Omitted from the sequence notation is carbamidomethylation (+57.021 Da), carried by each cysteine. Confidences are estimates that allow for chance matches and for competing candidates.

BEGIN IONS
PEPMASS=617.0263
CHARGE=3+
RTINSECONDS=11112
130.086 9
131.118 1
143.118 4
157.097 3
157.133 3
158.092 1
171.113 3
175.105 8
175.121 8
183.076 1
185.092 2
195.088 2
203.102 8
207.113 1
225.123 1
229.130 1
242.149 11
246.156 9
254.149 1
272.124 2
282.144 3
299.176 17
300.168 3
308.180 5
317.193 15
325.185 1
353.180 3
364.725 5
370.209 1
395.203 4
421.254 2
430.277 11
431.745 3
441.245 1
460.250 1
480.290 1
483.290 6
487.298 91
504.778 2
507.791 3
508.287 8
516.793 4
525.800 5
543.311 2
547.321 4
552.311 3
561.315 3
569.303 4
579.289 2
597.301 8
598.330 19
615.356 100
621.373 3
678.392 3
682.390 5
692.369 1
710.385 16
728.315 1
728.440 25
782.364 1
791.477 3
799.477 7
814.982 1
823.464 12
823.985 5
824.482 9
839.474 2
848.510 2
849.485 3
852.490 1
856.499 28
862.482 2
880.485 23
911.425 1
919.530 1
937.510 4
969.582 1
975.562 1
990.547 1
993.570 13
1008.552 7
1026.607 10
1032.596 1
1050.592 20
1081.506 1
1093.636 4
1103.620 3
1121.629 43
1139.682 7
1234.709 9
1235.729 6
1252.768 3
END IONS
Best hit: TTSLGHIIGIGAIQGLAAR
Est. probability: 99%
Elemental formula: C81H141N25O24; Calculated mass: 1848.0581 Da; Error: -0.6 ppm; Bond coverage: 14 of 18; Cleavage: one end was not made by the enzyme; Residues whose order the peaks leave open: S3-H6
Fragment ions: {"143.118": "internal LG-CO", "158.092": "y1-NH3", "171.113": "internal LG", "175.105": "a2", "175.121": "y1", "185.092": "b2-H2O", "195.088": "internal GH", "203.102": "b2", "229.130": "y2-NH3", "242.149": "internal IQ", "246.156": "y2", "272.124": "b3-H2O", "300.168": "y3-NH3", "308.180": "y6^2", "317.193": "y3", "364.725": "y7^2", "370.209": "internal GAIQ", "395.203": "internal SLGH", "421.254": "internal LGHI", "430.277": "y4", "431.745": "b9-H2O^2", "487.298": "y5", "516.793": "b11-H2O^2", "525.800": "b11^2", "552.311": "b12-H2O^2", "561.315": "b12^2", "569.303": "a6", "579.289": "b6-H2O", "597.301": "b6", "598.330": "y6-NH3", "615.356": "y6", "682.390": "a7", "692.369": "b7-H2O", "710.385": "b7", "728.440": "y7", "799.477": "y8", "814.982": "y17-H2O^2", "823.464": "b8", "823.985": "y17^2", "824.482": "y17^2 iso1", "839.474": "y9-NH3", "852.490": "a9", "856.499": "y9", "862.482": "b9-H2O", "880.485": "b9", "969.582": "y10", "975.562": "b10-H2O", "993.570": "b10", "1026.607": "y11", "1050.592": "b11", "1093.636": "a12", "1103.620": "b12-H2O", "1121.629": "b12", "1139.682": "y12", "1234.709": "b13", "1235.729": "y13-NH3", "1252.768": "y13"}

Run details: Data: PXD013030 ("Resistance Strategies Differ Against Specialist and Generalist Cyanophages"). Sample details: organism: Synechococcus; treatment: cyanophage infection. Peptides were produced with trypsin as the protease. Measured on Q Exactive (HCD).